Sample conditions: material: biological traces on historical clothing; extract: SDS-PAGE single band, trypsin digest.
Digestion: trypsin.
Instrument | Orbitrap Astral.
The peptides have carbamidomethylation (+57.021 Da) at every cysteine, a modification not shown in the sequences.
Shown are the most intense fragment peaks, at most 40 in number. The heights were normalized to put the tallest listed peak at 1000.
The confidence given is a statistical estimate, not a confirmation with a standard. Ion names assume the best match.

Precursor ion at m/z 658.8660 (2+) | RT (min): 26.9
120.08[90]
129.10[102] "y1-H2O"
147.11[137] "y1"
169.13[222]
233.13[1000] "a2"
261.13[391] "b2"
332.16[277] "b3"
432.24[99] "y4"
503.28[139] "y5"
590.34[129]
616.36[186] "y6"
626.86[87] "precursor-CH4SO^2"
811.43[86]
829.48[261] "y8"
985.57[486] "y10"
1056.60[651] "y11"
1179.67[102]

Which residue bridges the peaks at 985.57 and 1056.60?
The observed gap, 71.03, agrees with the residue mass of alanine (A), 71.04.

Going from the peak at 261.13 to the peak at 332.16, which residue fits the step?
The residue matching the gap of 71.03 is alanine (A), residue mass 71.04.

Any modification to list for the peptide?
Yes, list oxidation on M1.

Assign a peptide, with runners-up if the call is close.
  M(ox)IAGVNVLADAVK: 0.99

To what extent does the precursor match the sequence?
The deviation from the calculated m/z of 658.8658 is +0.4 ppm.